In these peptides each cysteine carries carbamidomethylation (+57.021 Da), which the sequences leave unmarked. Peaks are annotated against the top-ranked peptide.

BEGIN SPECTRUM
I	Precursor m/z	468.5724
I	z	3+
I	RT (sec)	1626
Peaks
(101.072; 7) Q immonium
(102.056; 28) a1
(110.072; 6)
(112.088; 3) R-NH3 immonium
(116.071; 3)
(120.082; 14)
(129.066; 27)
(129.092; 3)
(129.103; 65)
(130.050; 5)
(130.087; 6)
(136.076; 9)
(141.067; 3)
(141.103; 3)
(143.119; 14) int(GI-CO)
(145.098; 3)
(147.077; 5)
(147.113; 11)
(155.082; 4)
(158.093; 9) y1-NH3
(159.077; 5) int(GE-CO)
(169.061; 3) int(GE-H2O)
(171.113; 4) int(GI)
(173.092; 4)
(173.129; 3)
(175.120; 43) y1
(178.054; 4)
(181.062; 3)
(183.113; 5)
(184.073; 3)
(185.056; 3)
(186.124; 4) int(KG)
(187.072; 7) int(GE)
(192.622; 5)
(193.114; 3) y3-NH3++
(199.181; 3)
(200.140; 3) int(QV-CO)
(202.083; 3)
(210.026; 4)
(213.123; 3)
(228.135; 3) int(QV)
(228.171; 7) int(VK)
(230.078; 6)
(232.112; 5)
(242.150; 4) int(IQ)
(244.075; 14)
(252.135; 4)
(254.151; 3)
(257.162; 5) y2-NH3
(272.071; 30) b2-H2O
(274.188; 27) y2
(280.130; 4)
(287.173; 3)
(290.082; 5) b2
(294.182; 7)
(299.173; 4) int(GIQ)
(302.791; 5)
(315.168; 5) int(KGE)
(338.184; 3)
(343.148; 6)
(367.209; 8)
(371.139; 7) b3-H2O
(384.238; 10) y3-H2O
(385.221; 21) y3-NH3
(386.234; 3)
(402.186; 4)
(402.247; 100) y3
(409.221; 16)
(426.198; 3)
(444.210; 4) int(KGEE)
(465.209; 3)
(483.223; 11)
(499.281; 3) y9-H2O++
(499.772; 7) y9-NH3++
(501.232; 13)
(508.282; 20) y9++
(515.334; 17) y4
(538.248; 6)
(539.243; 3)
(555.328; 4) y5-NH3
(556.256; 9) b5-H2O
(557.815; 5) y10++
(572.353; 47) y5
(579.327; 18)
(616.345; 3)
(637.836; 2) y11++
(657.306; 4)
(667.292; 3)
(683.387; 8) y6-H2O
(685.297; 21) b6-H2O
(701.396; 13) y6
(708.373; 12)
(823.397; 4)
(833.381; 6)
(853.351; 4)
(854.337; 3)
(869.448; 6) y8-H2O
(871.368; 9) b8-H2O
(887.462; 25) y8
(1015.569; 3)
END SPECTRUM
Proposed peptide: ECVKGEEGIQVR
Est. probability: 99%
Alternatives: n/a
Modified residues: only the fixed ones
Elemental formula: C57H98N18O21S
Calculated monoisotopic mass: 1402.6875 Da
Matched intensity: 58%
Backbone bonds with an ion: 10 of 11
Order not fixed by the main ion series: G5-E6

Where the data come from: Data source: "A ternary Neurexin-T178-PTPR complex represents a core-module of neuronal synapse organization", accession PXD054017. Species in the dataset: Mus musculus and Rattus norvegicus. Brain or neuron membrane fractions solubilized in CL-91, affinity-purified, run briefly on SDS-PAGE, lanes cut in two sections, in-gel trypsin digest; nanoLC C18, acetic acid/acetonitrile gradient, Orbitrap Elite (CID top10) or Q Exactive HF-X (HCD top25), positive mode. The protease used was trypsin. The spectra were recorded with HCD fragmentation.